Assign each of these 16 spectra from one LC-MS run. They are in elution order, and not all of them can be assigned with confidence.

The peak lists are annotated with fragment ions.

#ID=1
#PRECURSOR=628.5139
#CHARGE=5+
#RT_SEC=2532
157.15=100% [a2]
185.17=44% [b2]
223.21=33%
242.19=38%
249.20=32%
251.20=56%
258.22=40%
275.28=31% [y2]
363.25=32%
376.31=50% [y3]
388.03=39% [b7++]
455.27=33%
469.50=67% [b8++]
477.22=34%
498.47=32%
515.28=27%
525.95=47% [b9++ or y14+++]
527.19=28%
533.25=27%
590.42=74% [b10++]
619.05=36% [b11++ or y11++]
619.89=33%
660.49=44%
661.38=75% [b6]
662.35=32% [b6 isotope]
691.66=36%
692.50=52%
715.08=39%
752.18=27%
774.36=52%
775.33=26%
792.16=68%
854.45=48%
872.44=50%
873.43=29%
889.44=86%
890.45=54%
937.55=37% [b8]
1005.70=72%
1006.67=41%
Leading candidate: ALSDHHIYLEGTLLKPNMVTP(+15.99)GHAC(+47.98)TQK (confidence 0.20); ALSDHHIYLEGTLLKPNM(+15.99)VTPGHAC(+47.98)TQK (confidence 0.15)
Same sequence; the site is what is uncertain.

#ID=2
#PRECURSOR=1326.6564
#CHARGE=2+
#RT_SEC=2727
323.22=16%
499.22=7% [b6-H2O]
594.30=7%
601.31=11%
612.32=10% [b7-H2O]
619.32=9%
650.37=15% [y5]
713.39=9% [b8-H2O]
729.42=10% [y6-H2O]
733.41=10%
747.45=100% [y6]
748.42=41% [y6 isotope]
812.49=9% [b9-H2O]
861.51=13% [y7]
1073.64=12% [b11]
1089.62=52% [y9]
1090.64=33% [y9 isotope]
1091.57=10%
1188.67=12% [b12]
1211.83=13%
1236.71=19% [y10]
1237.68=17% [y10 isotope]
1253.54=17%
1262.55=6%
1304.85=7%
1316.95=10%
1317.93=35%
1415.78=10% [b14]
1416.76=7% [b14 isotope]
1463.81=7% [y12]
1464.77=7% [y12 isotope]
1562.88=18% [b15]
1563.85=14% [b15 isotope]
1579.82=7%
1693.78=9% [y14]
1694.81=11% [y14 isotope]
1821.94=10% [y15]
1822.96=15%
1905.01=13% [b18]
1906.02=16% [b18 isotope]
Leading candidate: TEGGATLTVKDDQVFPMNPPKYDK picked at isotope +1 (confidence 0.35); TEGGATLTVKDDQ(+0.98)VFPMNPPKYDK (confidence 0.30); TEGGATLTVKDDQVFPMN(+0.98)PPKYDK (confidence 0.20)
Either deamidation, or the instrument picked a heavier isotope.

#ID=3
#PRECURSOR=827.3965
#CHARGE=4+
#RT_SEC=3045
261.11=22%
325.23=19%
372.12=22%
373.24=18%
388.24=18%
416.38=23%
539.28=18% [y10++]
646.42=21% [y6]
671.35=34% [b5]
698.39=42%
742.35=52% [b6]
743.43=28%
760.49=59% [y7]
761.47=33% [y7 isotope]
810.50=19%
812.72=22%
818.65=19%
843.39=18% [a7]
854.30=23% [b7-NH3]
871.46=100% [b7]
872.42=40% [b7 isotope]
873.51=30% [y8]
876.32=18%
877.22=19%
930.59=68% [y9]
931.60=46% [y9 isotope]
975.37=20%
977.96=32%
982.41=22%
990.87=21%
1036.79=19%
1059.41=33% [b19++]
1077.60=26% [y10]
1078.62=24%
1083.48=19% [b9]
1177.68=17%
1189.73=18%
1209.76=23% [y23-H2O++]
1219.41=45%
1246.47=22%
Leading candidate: QREEQAEPDGT(-18.01)EEADKSAYLM(+15.99)GLNSADLLK (confidence 0.10); QREEQAEPDGTEEADKS(-18.01)AYLM(+15.99)GLNSADLLK (confidence 0.05); QREEQAEPDGTE(-18.01)EADKSAYLM(+15.99)GLNSADLLK (confidence 0.05); QREEQAEPD(-18.01)GTEEADKSAYLM(+15.99)GLNSADLLK (confidence 0.05)
Same sequence; the site is what is uncertain.

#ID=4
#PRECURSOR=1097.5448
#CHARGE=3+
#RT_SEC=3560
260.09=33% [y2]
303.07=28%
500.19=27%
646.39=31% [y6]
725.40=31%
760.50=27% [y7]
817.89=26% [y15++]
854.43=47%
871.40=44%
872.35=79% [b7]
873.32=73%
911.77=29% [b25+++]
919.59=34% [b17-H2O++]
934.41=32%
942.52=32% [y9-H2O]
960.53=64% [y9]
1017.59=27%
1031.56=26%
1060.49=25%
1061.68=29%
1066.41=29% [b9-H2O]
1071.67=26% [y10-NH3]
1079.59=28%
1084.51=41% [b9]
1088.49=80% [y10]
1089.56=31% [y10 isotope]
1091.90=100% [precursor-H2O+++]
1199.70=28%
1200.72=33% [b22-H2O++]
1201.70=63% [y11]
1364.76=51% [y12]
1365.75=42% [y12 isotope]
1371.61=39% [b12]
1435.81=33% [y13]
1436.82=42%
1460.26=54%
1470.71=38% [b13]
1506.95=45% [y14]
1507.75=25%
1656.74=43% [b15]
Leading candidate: Q(+0.98)REEQAEPDGTEVADKAAYLQSLNSADLLK (confidence 0.55); QREEQ(+0.98)AEPDGTEVADKAAYLQSLNSADLLK (confidence 0.25); QREEQAEPDGTEVADKAAYLQSLNSADLLK picked at isotope +1 (confidence 0.10)

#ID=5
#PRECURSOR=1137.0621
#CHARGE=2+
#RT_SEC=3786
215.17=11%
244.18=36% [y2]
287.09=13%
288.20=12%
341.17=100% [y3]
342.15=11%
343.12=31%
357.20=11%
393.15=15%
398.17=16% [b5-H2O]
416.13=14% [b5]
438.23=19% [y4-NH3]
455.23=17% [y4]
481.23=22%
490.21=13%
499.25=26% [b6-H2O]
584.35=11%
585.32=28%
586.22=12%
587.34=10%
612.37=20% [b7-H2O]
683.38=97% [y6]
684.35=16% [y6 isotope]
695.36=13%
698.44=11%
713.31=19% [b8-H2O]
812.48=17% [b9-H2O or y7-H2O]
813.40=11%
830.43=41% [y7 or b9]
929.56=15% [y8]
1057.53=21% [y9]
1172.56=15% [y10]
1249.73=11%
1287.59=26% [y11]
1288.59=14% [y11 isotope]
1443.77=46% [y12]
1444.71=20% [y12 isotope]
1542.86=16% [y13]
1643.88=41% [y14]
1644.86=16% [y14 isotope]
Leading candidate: TEGGATLTVK(+27.99)DDQVFPMNPPK (confidence 0.90)
Mass error: +2.2 ppm

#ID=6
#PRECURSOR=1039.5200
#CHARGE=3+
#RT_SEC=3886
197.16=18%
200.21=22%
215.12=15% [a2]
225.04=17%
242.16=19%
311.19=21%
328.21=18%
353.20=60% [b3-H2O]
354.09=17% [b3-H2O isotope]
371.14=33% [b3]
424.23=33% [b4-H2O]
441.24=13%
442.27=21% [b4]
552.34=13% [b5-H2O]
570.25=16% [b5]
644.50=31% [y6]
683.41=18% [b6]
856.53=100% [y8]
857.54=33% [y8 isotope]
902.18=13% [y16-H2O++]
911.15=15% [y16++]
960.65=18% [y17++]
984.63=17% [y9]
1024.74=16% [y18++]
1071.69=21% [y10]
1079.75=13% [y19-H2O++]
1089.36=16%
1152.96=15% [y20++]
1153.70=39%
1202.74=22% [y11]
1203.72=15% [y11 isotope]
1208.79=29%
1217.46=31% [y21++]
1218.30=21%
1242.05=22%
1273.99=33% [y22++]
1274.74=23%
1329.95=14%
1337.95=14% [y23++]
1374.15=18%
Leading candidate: ELQAQLQEQQVQVEM(+15.99)DMSKPDLTAALR picked at isotope +1 (confidence 0.70); ELQAQLQEQ(+0.98)QVQVEM(+15.99)DMSKPDLTAALR (confidence 0.05); ELQAQLQEQQ(+0.98)VQVEM(+15.99)DMSKPDLTAALR (confidence 0.05)

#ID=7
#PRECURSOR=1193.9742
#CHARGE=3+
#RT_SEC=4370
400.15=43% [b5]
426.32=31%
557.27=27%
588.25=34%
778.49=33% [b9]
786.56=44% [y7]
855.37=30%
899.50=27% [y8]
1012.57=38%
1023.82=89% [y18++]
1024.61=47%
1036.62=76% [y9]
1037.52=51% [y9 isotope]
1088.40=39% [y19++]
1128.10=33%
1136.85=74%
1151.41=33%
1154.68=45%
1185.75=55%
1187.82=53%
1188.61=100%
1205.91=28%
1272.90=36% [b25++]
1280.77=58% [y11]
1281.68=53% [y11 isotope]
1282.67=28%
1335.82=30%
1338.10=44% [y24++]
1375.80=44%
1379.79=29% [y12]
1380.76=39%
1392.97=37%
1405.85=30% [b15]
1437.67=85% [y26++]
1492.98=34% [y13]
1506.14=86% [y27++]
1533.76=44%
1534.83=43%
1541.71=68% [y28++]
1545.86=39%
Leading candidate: GSLAAVAHAQSLVEAQ(+0.98)PNVDKLVEDHLAVQSLIR (confidence 0.50); GSLAAVAHAQSLVEAQPN(+0.98)VDKLVEDHLAVQSLIR (confidence 0.25); GSLAAVAHAQ(+0.98)SLVEAQPNVDKLVEDHLAVQSLIR (confidence 0.05)
Same sequence; the site is what is uncertain.

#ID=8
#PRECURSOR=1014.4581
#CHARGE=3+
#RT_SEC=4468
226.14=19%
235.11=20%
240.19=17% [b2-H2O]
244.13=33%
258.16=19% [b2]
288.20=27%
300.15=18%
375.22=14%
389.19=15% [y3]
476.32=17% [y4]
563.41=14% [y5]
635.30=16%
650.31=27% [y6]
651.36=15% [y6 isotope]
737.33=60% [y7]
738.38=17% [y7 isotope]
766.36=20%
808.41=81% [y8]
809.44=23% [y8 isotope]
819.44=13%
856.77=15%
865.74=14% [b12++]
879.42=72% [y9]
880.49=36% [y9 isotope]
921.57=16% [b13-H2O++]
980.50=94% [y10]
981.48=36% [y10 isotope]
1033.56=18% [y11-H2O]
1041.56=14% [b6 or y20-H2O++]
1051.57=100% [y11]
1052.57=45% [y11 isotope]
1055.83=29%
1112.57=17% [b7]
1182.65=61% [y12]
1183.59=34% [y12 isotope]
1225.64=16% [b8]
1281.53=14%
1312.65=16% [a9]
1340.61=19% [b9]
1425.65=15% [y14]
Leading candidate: EKLC(+305.07)YVALDFENEMATAASSSSLEK (confidence 0.85)
Mass error: +5.7 ppm

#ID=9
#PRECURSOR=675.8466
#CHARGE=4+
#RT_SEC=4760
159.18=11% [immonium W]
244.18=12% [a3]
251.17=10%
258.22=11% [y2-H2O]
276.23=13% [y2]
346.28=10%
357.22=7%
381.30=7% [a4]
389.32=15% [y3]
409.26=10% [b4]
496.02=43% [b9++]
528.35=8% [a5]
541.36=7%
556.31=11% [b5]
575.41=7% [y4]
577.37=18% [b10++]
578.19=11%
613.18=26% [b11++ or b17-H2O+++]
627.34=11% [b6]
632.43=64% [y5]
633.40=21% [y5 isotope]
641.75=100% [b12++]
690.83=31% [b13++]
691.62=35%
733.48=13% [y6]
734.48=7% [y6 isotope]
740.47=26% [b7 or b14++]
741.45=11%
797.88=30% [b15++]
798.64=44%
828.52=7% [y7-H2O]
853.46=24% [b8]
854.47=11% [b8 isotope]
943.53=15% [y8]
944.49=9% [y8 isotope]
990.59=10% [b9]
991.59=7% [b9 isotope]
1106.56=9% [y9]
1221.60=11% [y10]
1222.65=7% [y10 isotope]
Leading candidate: AEAHFALIHYAGVVDYN(-17.03)ITGWLEK (confidence 0.40)

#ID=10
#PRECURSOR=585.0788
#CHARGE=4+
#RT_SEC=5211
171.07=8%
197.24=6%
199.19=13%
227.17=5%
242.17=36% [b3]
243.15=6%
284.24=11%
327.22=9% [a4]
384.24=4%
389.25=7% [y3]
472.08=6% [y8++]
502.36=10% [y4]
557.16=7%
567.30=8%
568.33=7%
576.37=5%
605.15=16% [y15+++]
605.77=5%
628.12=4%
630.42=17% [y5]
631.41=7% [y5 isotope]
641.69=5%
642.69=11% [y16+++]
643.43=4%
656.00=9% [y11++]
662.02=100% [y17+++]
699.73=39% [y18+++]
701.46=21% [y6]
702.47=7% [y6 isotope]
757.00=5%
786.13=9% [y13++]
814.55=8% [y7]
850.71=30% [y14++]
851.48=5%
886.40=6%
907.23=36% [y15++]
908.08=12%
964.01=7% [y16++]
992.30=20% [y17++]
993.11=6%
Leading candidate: AGLLGLLEEMRD(-18.01)DKLAQLITR (confidence 0.40); AGLLGLLEEMRDD(-18.01)KLAQLITR (confidence 0.40); AGLLGLLEE(-18.01)MRDDKLAQLITR (confidence 0.05)
Same sequence; the site is what is uncertain.

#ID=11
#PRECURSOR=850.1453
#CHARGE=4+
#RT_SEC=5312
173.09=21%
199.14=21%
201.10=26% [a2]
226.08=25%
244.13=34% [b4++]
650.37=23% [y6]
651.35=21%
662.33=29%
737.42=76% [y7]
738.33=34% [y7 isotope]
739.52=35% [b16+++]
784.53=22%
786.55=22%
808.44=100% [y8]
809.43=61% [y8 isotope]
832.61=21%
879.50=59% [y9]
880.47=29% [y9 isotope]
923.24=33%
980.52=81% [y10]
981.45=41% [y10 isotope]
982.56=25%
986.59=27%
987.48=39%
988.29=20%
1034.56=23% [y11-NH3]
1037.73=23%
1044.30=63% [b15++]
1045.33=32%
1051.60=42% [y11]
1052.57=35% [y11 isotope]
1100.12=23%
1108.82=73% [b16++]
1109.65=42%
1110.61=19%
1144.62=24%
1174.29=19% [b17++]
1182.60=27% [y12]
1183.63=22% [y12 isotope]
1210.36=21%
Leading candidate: DIKEKLC(+305.07)YVALDFENEMATAASSSSLEK (confidence 0.30)

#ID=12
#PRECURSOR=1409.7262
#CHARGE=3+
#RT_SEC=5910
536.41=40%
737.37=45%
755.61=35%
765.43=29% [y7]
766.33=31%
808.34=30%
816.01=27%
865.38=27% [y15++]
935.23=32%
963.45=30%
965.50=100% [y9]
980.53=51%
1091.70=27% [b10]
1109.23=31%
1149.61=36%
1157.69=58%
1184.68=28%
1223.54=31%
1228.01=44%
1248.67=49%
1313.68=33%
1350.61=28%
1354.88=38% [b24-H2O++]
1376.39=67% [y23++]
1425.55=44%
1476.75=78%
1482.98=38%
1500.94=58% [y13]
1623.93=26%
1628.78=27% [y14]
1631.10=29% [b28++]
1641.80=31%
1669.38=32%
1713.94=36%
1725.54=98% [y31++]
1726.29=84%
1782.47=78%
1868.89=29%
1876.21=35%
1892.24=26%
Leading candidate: KYSVWIGGSILASLSTFQQMWITKQEYDEAGPSIVHR picked at isotope +1 (confidence 0.40); KYSVWIGGSILASLSTFQ(+0.98)QMWITKQEYDEAGPSIVHR (confidence 0.10); KYSVWIGGSILASLSTFQQ(+0.98)MWITKQEYDEAGPSIVHR (confidence 0.10)
Either deamidation, or the instrument picked a heavier isotope.

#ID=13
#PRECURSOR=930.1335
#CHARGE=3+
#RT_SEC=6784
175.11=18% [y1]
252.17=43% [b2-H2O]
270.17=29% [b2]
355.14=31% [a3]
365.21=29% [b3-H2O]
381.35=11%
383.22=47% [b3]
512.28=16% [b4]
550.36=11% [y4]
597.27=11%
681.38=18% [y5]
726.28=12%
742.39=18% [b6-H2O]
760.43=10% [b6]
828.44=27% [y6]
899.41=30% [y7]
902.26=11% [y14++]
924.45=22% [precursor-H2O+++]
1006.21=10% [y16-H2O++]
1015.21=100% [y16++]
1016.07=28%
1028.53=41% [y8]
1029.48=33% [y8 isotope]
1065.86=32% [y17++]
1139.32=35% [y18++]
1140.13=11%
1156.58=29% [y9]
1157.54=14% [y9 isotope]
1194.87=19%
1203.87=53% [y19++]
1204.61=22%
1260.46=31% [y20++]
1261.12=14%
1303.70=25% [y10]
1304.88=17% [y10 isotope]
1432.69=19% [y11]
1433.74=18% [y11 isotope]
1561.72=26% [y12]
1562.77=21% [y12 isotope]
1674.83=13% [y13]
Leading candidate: (+27.99)-IKIEFTPEQIEEFKEAFMLFDR (confidence 0.80); IK(+27.99)IEFTPEQIEEFKEAFMLFDR (confidence 0.05)
Same sequence; the site is what is uncertain.

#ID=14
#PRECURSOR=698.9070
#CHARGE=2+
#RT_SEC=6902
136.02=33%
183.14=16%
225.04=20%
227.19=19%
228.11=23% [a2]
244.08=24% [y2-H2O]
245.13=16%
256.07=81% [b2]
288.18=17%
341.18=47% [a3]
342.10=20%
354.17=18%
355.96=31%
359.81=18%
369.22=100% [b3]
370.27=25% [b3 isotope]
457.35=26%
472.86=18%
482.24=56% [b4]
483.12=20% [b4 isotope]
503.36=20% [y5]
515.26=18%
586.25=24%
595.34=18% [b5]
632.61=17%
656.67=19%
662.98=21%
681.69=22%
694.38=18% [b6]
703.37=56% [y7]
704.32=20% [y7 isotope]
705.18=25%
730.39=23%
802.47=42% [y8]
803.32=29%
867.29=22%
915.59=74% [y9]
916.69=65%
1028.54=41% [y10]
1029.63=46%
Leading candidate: (+27.99)-LNIIIVAEGAIDK (confidence 0.90)
Mass error: +1.5 ppm

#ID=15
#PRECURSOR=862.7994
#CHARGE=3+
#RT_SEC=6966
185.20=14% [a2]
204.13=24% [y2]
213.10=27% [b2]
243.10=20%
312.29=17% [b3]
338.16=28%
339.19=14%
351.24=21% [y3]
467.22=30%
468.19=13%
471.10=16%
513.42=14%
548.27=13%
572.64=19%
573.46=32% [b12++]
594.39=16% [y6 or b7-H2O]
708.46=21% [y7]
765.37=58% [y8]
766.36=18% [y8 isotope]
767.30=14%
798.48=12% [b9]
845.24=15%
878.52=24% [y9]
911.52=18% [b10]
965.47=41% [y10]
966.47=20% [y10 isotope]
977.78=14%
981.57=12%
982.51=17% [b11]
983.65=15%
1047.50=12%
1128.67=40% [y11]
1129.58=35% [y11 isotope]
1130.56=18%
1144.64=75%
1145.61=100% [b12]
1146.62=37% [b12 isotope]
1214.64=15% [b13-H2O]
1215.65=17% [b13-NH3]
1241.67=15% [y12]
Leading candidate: VLVTGAAGQ(+0.98)IAYSLLYSIGNGSVFGK (confidence 0.85)
Mass error: +0.9 ppm

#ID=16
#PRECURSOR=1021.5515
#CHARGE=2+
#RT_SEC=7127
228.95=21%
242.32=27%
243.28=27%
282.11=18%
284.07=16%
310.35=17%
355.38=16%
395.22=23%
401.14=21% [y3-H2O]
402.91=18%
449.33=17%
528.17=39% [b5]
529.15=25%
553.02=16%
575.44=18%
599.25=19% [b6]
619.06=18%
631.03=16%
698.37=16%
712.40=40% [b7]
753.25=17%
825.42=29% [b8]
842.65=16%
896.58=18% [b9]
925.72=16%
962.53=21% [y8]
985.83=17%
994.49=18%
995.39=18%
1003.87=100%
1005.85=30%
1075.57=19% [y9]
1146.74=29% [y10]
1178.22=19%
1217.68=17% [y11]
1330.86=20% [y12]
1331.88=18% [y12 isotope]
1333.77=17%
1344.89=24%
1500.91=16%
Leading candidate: (+27.99)-GEAIEAILAALEVVSEPFR (confidence 0.40)

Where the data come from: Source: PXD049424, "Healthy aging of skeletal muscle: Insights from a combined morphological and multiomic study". The sample is from Homo sapiens. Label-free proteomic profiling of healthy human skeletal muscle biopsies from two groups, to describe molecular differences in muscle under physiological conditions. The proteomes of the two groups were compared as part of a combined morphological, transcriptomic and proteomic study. Digest: trypsin. Data were collected with HCD fragmentation on Orbitrap Fusion Lumos. Fragment tolerance: 0.5 m/z.